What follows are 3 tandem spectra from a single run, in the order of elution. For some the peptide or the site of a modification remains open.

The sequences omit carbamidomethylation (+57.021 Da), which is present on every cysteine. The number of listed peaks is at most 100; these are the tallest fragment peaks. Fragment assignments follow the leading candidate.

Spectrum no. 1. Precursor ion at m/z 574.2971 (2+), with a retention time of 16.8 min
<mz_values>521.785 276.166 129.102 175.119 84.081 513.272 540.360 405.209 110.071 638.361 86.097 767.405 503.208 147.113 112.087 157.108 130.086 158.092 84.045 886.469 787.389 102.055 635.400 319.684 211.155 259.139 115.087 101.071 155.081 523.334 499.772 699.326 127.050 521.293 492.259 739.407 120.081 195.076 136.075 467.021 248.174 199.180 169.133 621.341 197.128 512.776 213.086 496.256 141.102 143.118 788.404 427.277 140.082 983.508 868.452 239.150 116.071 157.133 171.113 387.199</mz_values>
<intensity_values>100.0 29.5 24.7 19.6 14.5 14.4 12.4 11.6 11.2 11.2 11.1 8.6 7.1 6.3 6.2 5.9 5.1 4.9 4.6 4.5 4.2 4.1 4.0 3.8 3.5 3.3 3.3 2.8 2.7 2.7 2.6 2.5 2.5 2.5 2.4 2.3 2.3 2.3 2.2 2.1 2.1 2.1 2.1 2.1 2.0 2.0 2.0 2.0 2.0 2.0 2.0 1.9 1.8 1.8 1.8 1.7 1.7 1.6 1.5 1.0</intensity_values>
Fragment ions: no ion series assigned
Top hit: no reliable match
Measured neutral mass: 1146.580 Da

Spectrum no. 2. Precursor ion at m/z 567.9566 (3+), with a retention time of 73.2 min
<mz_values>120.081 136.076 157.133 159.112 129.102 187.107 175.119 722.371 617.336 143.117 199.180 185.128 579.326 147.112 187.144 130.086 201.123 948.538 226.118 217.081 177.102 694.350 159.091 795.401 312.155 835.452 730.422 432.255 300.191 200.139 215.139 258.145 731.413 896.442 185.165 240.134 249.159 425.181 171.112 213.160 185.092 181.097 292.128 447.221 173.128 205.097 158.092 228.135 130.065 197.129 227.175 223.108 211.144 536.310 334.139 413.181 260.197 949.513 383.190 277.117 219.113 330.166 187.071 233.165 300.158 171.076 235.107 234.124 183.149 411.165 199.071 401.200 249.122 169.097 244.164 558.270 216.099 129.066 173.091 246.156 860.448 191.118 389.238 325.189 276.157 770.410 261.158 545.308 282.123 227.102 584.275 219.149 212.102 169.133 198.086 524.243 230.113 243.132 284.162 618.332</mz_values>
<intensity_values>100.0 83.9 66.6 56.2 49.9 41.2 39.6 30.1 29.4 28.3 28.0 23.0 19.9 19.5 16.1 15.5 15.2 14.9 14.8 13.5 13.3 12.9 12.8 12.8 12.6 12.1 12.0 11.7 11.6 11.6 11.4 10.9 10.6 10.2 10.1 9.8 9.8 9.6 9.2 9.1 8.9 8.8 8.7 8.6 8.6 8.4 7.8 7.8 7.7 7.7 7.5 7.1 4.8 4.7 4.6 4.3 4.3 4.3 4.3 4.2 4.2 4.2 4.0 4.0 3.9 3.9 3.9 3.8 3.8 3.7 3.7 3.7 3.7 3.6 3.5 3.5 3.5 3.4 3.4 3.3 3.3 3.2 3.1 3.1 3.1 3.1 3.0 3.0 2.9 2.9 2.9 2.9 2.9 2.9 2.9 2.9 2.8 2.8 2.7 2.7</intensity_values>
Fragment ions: no ion series assigned
Top hit: no confident match
Measured neutral mass: 1700.848 Da

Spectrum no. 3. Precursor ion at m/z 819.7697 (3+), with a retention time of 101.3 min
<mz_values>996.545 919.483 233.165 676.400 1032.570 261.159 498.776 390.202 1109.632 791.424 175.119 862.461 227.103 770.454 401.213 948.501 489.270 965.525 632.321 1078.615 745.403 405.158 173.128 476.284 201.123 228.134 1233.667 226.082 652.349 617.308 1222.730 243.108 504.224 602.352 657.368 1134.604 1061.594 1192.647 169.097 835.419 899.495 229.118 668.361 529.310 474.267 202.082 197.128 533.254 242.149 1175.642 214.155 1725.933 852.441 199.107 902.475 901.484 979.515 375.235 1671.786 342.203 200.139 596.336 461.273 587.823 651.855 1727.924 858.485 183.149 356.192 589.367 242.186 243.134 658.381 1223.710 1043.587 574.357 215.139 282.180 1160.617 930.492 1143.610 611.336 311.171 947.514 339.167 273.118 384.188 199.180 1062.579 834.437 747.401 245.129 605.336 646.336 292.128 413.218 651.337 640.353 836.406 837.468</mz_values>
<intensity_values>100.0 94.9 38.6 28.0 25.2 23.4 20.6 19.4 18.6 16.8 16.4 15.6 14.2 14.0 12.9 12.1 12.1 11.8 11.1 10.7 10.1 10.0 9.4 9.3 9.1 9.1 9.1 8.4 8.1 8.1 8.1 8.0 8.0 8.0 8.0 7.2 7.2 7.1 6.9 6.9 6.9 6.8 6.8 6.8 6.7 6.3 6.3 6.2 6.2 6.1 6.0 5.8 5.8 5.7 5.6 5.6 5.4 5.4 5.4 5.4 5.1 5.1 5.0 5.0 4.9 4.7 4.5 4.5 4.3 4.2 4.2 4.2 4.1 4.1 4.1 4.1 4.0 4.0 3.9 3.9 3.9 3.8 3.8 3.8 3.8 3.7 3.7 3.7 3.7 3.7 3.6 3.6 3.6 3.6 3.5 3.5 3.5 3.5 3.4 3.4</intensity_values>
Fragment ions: 175.119 y1 +R, 375.235 y3 +SL, 587.823 y10^2, 652.349 y11^2 +E, 228.134 b2 +NL, 200.139 a2
Top hit: NLGVSAPQMQKESVIKEENSLR
Confidence: 0.45
Measured neutral mass: 2456.287 Da
Likely co-fragmented peptide: FLEVIKPFCVILPEIQKPER (3+, m/z 819.13): 261.159 b2, 390.202 b3, 401.213 y3, 489.270 b4, 529.310 y4, 602.352 b5, 657.368 y5, 770.454 y6, 899.495 y7, 996.545 y8, 1109.632 y9, 1134.604 b9, 1233.667 b10, 1725.933 y14

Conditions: The analysed material came from Homo sapiens. Sample details: strain: UM-UC-3; material: cultured cells; genotype: HDAC5 overexpression (lentiviral); health: urothelial carcinoma; medium: DMEM GlutaMAX with 10% fetal calf serum. Enzyme used for proteolysis: trypsin. Instrument: Q Exactive (fragmentation by HCD).